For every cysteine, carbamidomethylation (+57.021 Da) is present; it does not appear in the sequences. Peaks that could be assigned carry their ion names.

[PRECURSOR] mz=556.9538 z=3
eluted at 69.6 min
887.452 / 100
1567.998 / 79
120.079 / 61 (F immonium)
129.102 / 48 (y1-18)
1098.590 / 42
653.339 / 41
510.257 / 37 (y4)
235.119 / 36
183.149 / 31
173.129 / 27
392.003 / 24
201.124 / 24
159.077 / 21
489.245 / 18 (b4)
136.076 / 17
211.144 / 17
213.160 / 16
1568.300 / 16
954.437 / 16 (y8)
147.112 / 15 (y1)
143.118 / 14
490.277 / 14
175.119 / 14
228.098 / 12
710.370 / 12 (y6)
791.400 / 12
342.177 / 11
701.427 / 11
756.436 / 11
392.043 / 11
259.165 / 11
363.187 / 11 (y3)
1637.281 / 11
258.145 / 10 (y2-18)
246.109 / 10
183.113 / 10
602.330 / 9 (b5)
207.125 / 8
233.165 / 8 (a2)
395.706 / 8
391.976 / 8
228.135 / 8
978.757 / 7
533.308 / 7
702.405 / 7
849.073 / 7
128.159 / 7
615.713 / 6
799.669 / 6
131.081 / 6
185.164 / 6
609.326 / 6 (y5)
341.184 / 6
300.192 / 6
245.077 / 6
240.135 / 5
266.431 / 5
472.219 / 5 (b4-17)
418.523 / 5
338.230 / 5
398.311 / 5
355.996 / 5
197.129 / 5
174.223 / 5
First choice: FINNLLDETVFSEK
Confidence in the match: almost certain, 99%
Modified residues: none
Calculated mass: 1667.8407 Da
Precursor mass error: -0.6 ppm
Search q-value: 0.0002
Residues the ladder does not order: F1-N4, D7-E8, S12-E13

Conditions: Organism(s): Schistosoma mansoni. Conditions of this sample: material: esophageal fragment; time: adult, 45 days after mouse infection. Digestion of the proteins employed trypsin.